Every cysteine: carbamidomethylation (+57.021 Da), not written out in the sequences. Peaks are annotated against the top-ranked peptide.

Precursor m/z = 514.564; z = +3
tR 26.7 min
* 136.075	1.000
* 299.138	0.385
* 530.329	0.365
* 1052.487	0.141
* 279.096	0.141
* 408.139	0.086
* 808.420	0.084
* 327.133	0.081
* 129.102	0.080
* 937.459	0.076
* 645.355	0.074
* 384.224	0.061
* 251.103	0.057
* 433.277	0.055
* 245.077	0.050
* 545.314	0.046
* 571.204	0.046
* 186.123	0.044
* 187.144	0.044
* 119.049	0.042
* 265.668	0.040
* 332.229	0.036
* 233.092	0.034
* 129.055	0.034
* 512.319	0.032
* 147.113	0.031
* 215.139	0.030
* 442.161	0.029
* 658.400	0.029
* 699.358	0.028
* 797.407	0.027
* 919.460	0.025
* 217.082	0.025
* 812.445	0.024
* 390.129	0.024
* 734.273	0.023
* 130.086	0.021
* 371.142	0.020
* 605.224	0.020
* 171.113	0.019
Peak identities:
147.11 → y1
332.23 → y3
433.28 → y4
530.33 → y5
265.67 → y5++
645.36 → y6
808.42 → y7
937.46 → y8
1052.49 → y9
327.13 → b2
605.22 → b4
734.27 → b5
129.10 → y1-H2O
130.09 → y1-NH3
512.32 → y5-H2O
919.46 → y8-H2O
299.14 → a2
186.12 → int GK
217.08 → int DE-CO
245.08 → int DE
251.10 → int YD-CO
279.10 → int YD
384.22 → int PTGK
390.13 → int YDE-H2O
408.14 → int YDE
442.16 → int YYD
571.20 → int YYDE
136.08 → imm. Y
Hits:
1) YYYDEYDPTGKK, probability 99%
Molecular formula: C72H96N14O24; Monoisotopic mass: 1540.6722 Da; Bonds covered: 9 of 11; Protein: Calpain catalytic domain-containing protein (SMACR_04079, A0A8S8ZMG9); Position in protein: 273-284; Precursor neutral mass: 1540.670 Da; Residues whose order the peaks leave open: G10-K11

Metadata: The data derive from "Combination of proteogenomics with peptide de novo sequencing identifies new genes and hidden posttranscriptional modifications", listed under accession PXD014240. organism=Sordaria macrospora. Conditions of this sample: strain: R19027 (wild type); genotype: wild type; genome: PRJNA391581; material: mycelium; time: 7 days; medium: BMM liquid medium; method: trypsin digestion, pH 8. The proteins were cleaved with trypsin.